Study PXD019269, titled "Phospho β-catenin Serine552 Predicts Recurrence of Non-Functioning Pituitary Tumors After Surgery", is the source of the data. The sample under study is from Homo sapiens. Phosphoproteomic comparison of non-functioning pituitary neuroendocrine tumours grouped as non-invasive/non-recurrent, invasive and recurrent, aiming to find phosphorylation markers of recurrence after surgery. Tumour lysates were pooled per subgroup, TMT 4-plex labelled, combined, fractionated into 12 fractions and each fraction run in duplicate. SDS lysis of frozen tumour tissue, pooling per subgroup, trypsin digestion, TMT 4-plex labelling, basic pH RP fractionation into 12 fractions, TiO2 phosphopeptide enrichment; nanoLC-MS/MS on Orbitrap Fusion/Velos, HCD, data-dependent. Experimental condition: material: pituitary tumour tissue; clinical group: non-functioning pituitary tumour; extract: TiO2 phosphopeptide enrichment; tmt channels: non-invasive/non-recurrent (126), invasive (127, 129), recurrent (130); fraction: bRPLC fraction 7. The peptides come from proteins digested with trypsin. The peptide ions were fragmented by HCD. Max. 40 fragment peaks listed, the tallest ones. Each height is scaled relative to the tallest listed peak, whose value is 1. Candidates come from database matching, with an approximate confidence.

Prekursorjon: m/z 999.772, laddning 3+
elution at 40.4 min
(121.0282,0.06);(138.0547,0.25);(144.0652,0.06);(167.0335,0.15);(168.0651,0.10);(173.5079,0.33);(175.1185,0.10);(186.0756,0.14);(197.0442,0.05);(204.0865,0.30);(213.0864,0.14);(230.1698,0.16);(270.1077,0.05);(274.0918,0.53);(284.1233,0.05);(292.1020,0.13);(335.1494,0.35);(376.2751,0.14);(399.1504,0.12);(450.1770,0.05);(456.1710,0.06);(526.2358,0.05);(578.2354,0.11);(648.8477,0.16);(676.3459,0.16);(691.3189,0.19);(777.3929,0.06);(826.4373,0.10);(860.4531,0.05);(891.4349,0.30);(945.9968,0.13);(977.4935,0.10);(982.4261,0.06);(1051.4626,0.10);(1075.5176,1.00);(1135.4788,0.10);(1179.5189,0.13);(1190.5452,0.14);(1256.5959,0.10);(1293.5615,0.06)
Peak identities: 175.1185 (y1 +R), 335.1494 (y2 +C[+57.0215]), 450.1770 (y3 +D), 578.2354 (y4 +Q), 691.3189 (y5 +L), 1075.5176 (y9), 1190.5452 (y10 +D), 676.3459 (b5), 777.3929 (b6 +T), 891.4349 (b7 +N), 1051.4626 (b8 +C[+57.0215]), 1179.5189 (b9 +Q), 1293.5615 (b10 +N), 213.0864 (int(PD)), 270.1077 (int(GPD)), 284.1233 (int(PDA)), 399.1504 (int(PDAD)), 230.1698 (cleaved tag)
ID: [+229.1629]-GTSSNTNC[+57.0215]QNSSGPDADPSSLLQDC[+57.0215]R [99%]
Mods: a TMT 6/10/11-plex tag on the N-terminus, carbamidomethylation on C8 and carbamidomethylation on C25
Elemental formula: C113[13C]4H190N37[15N]O50S2
Calculated monoisotopic mass: 2996.3039 Da
Source protein: E3 ubiquitin-protein ligase UBR5 (UBR5, O95071)
Measured neutral mass: 2996.294 Da
Cleavage: one end was not made by the enzyme
Order not shown by the fragments: G1-N5, S11-A16, P18-L21